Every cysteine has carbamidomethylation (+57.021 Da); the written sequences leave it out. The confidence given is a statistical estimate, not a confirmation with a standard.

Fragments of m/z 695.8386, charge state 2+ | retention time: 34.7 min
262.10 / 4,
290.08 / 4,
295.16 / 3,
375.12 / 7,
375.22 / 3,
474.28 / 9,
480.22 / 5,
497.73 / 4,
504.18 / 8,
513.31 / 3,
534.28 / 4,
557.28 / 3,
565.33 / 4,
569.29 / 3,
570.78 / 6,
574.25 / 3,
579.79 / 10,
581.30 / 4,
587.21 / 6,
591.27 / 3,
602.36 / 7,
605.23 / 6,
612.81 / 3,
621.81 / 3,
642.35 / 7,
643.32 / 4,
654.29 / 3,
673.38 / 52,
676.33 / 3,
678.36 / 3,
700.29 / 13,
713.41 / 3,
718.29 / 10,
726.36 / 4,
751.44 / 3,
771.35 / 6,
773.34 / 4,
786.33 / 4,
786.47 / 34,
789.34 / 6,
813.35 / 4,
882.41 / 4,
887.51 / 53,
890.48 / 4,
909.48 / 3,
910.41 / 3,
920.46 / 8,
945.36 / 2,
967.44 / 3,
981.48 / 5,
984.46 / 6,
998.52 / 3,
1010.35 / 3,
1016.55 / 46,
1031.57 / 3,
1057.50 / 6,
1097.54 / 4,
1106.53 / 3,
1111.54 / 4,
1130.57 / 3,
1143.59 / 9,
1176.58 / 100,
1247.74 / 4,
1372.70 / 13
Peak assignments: {"y3 +IDK": 375.22, "y4 +V": 474.28, "y5 +Q": 602.36, "y6 +A": 673.38, "y7 +I": 786.47, "y8 +T": 887.51, "y9 +E": 1016.55, "y10 +C": 1176.58, "b4": 504.18, "b5 +T": 605.23, "b6 +I": 718.29, "b7 +A": 789.34, "y10-H2O(2+)": 579.79, "b5-H2O": 587.21, "b6-H2O": 700.29, "b10-H2O": 1111.54, "internal CE": 290.08}
Candidates, best first:
#1 DVCETIAQVIDK (99%)
Mods: only the fixed ones
Monoisotopic mass: 1389.6810 Da
Bond coverage: 8 of 11
Taxon: Periconia digitata
Residues the ladder does not order: D1-V2, I10-K12

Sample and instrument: The origin of the sample is Periconia digitata. Proteolysis: trypsin. Instrument = timsTOF Pro.